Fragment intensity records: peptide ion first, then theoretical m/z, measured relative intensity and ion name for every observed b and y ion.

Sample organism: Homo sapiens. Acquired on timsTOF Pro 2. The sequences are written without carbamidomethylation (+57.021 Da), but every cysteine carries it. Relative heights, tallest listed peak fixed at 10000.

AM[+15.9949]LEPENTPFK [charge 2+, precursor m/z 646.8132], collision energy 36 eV
391.234/5635 "y3"
461.206/9438 "b4"
606.325/6763 "y5"
801.345/10000 "b7"
832.420/8730 "y7"
961.463/6196 "y8"
1074.547/8872 "y9"

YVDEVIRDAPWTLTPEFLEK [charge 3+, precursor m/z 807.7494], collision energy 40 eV
432.229/6797 "y7^2+"
495.748/6025 "b8^2+"
507.209/4937 "b4"
531.267/4614 "b9^2+"
536.308/8335 "y4"
665.350/1923 "y5"
762.403/10000 "y6"
779.899/577 "b13^2+"
863.451/3398 "y7"
908.486/4551 "y15^2+"
976.535/3525 "y8"
990.489/5640 "b8"
1022.541/5576 "y17^2+"
1061.526/4231 "b9"
1077.583/4551 "y9"
1080.055/8525 "y18^2+"
1344.658/1859 "b11"
1445.706/577 "b12"

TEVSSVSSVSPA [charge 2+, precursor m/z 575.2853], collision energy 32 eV
231.098/10000 "b2"
274.140/5786 "y3"
330.166/5474 "b3"
417.198/7612 "b4"
504.230/6099 "b5"
547.272/5532 "y6"
603.298/4341 "b6"
690.330/2642 "b7"
919.473/4717 "y10"
963.463/4150 "b10"